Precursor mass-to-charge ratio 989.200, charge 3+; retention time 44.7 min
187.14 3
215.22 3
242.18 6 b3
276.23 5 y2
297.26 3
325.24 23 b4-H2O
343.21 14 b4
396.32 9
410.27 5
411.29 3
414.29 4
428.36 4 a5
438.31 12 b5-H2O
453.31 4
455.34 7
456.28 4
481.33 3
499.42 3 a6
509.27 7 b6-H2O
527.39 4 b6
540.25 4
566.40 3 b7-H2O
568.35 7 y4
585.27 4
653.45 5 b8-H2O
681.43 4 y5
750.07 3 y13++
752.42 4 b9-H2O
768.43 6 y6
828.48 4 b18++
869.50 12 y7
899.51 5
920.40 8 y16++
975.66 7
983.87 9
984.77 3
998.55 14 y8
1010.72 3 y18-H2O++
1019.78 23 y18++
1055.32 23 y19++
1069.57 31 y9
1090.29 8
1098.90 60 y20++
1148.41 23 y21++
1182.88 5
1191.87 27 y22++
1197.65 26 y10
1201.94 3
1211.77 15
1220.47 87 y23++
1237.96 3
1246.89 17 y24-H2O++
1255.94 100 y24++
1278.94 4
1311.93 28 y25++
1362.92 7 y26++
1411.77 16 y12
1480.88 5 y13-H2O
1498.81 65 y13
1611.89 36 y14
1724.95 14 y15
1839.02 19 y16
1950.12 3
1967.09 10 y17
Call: GALTIAGSVSAAQNLISTLKAETSLYETR [confident, 99%]
Modifications: none | Calculated mass: 2964.5768 Da | Share of listed intensity explained: 86% | Backbone bonds with an ion: 24 of 28 | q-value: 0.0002 | Measured neutral mass: 2964.578 Da

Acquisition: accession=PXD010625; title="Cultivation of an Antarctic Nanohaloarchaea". Proteolysis was carried out with trypsin. Instrument for these spectra: Orbitrap Fusion Lumos. Fragment m/z values are accurate only to about 0.5.